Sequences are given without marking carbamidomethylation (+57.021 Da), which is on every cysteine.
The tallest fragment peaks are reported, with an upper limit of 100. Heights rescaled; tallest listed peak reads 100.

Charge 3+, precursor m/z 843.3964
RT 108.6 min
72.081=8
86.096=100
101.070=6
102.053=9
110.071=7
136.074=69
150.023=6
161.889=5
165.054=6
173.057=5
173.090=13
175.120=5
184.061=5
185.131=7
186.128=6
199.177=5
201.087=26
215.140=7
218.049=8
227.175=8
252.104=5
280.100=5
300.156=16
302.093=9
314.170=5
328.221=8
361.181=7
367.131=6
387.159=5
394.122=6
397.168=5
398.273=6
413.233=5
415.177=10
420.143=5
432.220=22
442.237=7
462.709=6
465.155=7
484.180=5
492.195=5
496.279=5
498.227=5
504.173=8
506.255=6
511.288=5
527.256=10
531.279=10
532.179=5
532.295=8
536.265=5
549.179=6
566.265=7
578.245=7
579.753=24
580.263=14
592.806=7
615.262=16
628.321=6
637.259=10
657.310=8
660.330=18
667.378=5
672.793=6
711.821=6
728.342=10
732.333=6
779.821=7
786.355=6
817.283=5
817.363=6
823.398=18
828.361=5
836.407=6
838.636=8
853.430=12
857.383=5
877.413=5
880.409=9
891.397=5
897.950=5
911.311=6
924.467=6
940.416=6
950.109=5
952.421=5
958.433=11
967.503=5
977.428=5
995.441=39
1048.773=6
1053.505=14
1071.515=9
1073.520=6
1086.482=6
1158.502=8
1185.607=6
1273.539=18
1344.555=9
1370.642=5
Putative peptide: AEDADLLETILADYDGYEVAGER
Reliability: 99%
PTMs: none; Elemental formula: C109H166N26O43; Error: +2.8 ppm; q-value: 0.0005; Species: Haloferax mediterranei; Order not shown by the fragments: A1-E2, D3-L6, G21-E22
Assigned peaks:
175.120: y1
361.181: y3
432.220: y4
531.279: y5
660.330: y6
823.398: y7
880.409: y8
995.441: y9
498.227: y9^2
1158.502: y10
579.753: y10^2
1273.539: y11
637.259: y11^2
1344.555: y12
672.793: y12^2
836.407: y15^2
201.087: b2
615.262: b6
728.342: b7
857.383: b8
958.433: b9
1071.515: b10
1370.642: b13
977.428: y9-H2O
940.416: b9-H2O
1053.505: b10-H2O
173.090: a2
173.057: int. DG
215.140: int. TI
227.175: int. LL
300.156: int. ADL
328.221: int. TIL
394.122: int. DYD
72.081: immonium V
86.096: immonium L/I
102.053: immonium E
136.074: immonium Y

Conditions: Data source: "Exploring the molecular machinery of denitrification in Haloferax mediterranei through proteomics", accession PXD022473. The specimen is from Haloferax mediterranei ATCC 33500. Recorded for this sample: strain: R-4 (ATCC 33500); material: membrane fraction (detergent micelles); genotype: wild type; treatment: anaerobic with 50 mM nitrate (denitrifying); time: 6 days anaerobic incubation; medium: 20% salt water with 0.5% yeast extract; extract: Triton X-100 solubilised membrane proteins; method: reversed-phase peptide LC, positive ESI QTOF, Auto MS/MS. Cleaved with trypsin. The fragmentation method was CID.